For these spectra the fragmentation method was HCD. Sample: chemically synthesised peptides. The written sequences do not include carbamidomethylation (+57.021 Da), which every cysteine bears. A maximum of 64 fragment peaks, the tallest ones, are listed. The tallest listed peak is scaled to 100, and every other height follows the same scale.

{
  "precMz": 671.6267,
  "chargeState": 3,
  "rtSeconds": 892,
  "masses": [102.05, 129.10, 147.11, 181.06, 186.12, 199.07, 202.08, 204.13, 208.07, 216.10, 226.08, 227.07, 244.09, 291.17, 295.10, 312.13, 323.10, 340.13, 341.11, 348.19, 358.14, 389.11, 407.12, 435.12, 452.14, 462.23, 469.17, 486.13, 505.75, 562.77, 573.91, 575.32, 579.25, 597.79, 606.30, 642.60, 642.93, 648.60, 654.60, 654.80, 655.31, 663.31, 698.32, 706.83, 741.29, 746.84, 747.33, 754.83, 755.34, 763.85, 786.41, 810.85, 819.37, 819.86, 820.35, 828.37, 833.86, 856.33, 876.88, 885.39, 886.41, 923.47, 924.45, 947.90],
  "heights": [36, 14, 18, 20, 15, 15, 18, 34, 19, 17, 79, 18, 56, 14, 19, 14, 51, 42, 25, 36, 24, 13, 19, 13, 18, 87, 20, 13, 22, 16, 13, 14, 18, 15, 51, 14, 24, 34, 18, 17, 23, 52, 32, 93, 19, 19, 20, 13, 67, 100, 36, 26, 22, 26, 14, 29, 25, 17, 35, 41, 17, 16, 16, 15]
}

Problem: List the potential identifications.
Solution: ENNENSNSNSHNPLNGSGK
Confidence: secure

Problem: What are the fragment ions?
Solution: 147.11 y1, 204.13 y2, 291.17 y3, 348.19 y4, 462.23 y5, 575.32 y6, 786.41 y8, 923.47 y9, 505.75 y10^2, 562.77 y11^2, 606.30 y12^2, 663.31 y13^2, 706.83 y14^2, 763.85 y15^2, 828.37 y16^2, 885.39 y17^2, 244.09 b2, 358.14 b3, 129.10 y1-H2O, 186.12 y2-H2O, 654.80 y13-NH3^2, 698.32 y14-NH3^2, 755.34 y15-NH3^2, 819.37 y16-H2O^2, 819.86 y16-NH3^2, 876.88 y17-NH3^2, 226.08 b2-H2O, 227.07 b2-NH3, 340.13 b3-H2O, 341.11 b3-NH3, 469.17 b4-H2O, 102.05 a1, 216.10 a2, 202.08 int(NS), 655.31 y13-NH3^2 M+1

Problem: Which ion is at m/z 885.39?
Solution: It is y17^2 at m/z 885.39: the last 17 residues (NENSNSNSHNPLNGSGK), charge 2+.

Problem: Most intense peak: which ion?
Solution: The signal at m/z 763.85 corresponds to y15^2, namely the last 15 residues (NSNSNSHNPLNGSGK), charge 2+.

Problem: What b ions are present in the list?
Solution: b2 and b3.

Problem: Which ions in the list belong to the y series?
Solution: y1, y2, y3, y4, y5, y6, y8, y9, y10, y11, y12, y13, y14, y15, y16 and y17.